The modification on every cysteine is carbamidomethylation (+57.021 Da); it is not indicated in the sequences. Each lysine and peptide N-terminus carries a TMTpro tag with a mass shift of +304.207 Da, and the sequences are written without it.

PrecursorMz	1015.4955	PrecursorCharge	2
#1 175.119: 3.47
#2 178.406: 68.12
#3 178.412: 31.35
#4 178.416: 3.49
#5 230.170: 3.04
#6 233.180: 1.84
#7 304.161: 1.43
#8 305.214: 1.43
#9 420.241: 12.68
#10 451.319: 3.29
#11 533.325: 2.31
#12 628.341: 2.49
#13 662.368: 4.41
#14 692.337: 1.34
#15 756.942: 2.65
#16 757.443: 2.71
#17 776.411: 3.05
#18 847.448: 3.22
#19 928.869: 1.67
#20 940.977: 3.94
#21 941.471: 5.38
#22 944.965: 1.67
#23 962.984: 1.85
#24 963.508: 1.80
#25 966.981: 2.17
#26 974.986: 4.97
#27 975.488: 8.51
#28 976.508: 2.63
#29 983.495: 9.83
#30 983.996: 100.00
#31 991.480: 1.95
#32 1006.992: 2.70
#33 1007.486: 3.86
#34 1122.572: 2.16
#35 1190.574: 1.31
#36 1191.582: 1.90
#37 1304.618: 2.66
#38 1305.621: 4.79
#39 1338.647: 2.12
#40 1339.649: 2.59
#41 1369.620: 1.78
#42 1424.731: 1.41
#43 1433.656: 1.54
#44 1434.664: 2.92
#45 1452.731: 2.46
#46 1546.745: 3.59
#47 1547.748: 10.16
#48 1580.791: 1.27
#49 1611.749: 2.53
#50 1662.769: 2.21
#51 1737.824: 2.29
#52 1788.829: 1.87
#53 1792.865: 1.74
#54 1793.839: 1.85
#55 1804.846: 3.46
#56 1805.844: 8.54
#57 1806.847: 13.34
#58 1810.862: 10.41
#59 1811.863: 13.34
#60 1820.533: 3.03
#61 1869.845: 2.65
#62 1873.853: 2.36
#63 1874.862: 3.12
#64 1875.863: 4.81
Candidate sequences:
1. DLENAQFSEIQM[+15.9949]ER | fairly high
Modifications: oxidation on M12 | Molecular formula: C79[13C]7H137N21[15N]2O31S | Calculated monoisotopic mass: 2028.9747 Da | Precursor error: +0.9 ppm | Share of listed intensity explained: 15% | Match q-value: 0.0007 | Order not fixed by the main ion series: Q6-F7, S8-E9, I10-M12
Interpreted peaks:
#1 175.119: 3.47 "y1"
#2 178.406: 68.12 "none"
#3 178.412: 31.35 "none"
#4 178.416: 3.49 "none"
#5 230.170: 3.04 "none"
#6 233.180: 1.84 "none"
#7 304.161: 1.43 "y2"
#8 305.214: 1.43 "cleaved tag"
#9 420.241: 12.68 "b1"
#10 451.319: 3.29 "none"
#11 533.325: 2.31 "b2"
#12 628.341: 2.49 "y5-CH4SO"
#13 662.368: 4.41 "b3"
#14 692.337: 1.34 "y5"
#15 756.942: 2.65 "none"
#16 757.443: 2.71 "none"
#17 776.411: 3.05 "b4"
#18 847.448: 3.22 "b5"
#19 928.869: 1.67 "none"
#20 940.977: 3.94 "none"
#21 941.471: 5.38 "none"
#22 944.965: 1.67 "none"
#23 962.984: 1.85 "none"
#24 963.508: 1.80 "none"
#25 966.981: 2.17 "none"
#26 974.986: 4.97 "none"
#27 975.488: 8.51 "none"
#28 976.508: 2.63 "none"
#29 983.495: 9.83 "precursor-CH4SO 2+"
#30 983.996: 100.00 "none"
#31 991.480: 1.95 "y8-CH4SO"
#32 1006.992: 2.70 "none"
#33 1007.486: 3.86 "none"
#34 1122.572: 2.16 "b7"
#35 1190.574: 1.31 "y10-CH4SO"
#36 1191.582: 1.90 "y10-CH4SO isotope"
#37 1304.618: 2.66 "y11-CH4SO"
#38 1305.621: 4.79 "none"
#39 1338.647: 2.12 "b9"
#40 1339.649: 2.59 "b9 isotope"
#41 1369.620: 1.78 "none"
#42 1424.731: 1.41 "none"
#43 1433.656: 1.54 "y12-CH4SO"
#44 1434.664: 2.92 "none"
#45 1452.731: 2.46 "none"
#46 1546.745: 3.59 "y13-CH4SO"
#47 1547.748: 10.16 "none"
#48 1580.791: 1.27 "none"
#49 1611.749: 2.53 "none"
#50 1662.769: 2.21 "none"
#51 1737.824: 2.29 "none"
#52 1788.829: 1.87 "none"
#53 1792.865: 1.74 "none"
#54 1793.839: 1.85 "none"
#55 1804.846: 3.46 "none"
#56 1805.844: 8.54 "none"
#57 1806.847: 13.34 "none"
#58 1810.862: 10.41 "none"
#59 1811.863: 13.34 "none"
#60 1820.533: 3.03 "none"
#61 1869.845: 2.65 "none"
#62 1873.853: 2.36 "none"
#63 1874.862: 3.12 "none"
#64 1875.863: 4.81 "none"

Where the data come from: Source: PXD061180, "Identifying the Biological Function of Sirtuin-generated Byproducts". Origin (species): Homo sapiens. Sample details: strain: HCT116; material: cell lysate; extract: soluble fraction after 48-58 °C heat gradient; multiplexed treatments: water control, O-acetyl-ADP-ribose, ADP-ribose, nicotinamide, NAD, AMP (1 mM each). Digestion protease: trypsin. How were the spectra acquired? On Orbitrap Fusion Lumos, using HCD.